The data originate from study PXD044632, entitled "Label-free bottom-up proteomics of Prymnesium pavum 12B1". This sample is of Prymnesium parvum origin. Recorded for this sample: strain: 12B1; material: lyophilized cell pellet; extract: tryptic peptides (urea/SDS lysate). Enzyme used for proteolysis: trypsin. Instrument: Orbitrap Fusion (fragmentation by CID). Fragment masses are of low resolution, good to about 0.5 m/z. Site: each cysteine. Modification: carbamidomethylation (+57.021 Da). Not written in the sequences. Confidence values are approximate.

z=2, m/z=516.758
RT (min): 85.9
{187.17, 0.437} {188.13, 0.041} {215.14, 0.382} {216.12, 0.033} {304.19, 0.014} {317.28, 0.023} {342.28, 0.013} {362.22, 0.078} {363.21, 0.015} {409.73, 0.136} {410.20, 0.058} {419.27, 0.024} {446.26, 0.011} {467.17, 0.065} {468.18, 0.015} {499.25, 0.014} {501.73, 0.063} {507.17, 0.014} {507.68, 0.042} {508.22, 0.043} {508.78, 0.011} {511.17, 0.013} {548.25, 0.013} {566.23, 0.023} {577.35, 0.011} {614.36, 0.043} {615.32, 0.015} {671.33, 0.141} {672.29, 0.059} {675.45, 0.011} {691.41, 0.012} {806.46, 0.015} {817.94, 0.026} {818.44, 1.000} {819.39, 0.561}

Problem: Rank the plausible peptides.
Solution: TIFGFYER [99%]

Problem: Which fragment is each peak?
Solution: 818.44: y6; 819.39: y6 13C; 187.17: a2; 215.14: b2; 671.33: y5; 409.73: y6++; 362.22: b3; 467.17: y3; 672.29: y5 13C; 614.36: y4; 507.68: parent-H2O++; 419.27: b4; 566.23: b5; 615.32: y4 13C; 363.21: b3 13C; 468.18: y3 13C; 304.19: y2

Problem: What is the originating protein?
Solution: Protein kinase domain-containing protein (AB1Y20_013284, A0AB34IL67), residues 241 to 248.

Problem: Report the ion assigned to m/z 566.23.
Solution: m/z 566.23: b5, the first 5 residues (TIFGF), charge 1+.

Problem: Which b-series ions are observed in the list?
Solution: b2, b3, b4 and b5.